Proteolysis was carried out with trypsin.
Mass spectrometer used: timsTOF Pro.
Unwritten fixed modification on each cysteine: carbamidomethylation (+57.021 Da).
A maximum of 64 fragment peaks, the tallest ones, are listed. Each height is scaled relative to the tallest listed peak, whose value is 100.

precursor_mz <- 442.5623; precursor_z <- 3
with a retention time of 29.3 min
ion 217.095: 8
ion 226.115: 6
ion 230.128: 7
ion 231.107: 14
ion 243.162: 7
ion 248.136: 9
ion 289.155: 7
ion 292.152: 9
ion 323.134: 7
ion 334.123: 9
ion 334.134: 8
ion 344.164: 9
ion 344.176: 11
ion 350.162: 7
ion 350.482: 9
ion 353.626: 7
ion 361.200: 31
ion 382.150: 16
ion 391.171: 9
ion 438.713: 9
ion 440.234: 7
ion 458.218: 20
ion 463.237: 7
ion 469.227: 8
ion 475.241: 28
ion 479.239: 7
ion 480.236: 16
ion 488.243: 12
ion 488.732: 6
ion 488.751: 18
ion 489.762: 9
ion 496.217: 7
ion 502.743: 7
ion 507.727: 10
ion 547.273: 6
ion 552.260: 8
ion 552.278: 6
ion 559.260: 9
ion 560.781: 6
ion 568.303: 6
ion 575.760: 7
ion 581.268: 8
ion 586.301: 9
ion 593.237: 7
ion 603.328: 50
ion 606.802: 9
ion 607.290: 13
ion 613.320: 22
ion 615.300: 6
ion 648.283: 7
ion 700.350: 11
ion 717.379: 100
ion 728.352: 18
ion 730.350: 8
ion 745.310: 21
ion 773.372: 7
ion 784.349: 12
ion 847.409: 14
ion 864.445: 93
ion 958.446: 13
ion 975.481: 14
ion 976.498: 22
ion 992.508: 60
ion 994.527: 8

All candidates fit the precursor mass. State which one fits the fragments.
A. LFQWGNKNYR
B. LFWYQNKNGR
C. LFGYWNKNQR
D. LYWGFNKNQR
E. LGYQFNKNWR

E, sequence LGYQFNKNWR. Matching the b and y ions to the spectrum gives 2 for A, 2 for B, 1 for C, 2 for D and 7 for E.

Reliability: confident
What each peak is:
ion	m/z
y5	717.379
y6	864.445
y7	992.508
y4	603.328
y2	361.200
y3	475.241
y3-NH3	458.218
y7-NH3	975.481
y6-NH3	847.409
y7-NH3^2	488.243
y2-NH3	344.176
y5-NH3	700.350
y4-NH3	586.301
y9^2	606.802
int GYQF	496.217